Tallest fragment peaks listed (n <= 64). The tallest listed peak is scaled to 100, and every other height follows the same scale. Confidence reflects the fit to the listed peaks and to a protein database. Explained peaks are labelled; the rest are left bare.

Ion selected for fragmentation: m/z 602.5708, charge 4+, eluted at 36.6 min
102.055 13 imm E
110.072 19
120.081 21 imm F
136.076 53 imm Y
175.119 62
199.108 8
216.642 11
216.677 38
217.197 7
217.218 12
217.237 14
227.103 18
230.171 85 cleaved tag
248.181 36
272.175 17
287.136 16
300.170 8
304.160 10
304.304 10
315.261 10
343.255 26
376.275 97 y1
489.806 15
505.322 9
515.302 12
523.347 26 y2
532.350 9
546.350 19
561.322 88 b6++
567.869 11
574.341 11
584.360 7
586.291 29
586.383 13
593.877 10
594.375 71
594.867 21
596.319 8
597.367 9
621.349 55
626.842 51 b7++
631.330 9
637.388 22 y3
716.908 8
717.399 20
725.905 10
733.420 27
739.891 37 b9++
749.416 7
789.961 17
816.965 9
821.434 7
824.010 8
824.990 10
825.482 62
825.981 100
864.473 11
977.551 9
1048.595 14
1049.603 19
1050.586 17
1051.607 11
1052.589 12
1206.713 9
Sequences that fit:
* [TMT6plex]-K[TMT6plex]AGYQDMPEYENFK[TMT6plex] (prob. 99%)
PTMs: a TMT 6/10/11-plex tag on the N-terminus, a TMT 6/10/11-plex tag on K1 and a TMT 6/10/11-plex tag on K14
Mass error: +1.8 ppm
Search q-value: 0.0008
Protein: Protein transport protein SEC23 (Sec23b, A0A8I5ZKS5)
Organism: Rattus norvegicus

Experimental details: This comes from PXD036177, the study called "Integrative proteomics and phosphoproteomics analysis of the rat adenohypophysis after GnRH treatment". The sample was prepared from Rattus norvegicus. Sample conditions: material: adenohypophysis; multiplexed conditions: negative control and GnRH (gonadorelin) treated. Cleavage enzyme: trypsin. Recorded with HCD fragmentation (instrument: Q Exactive HF).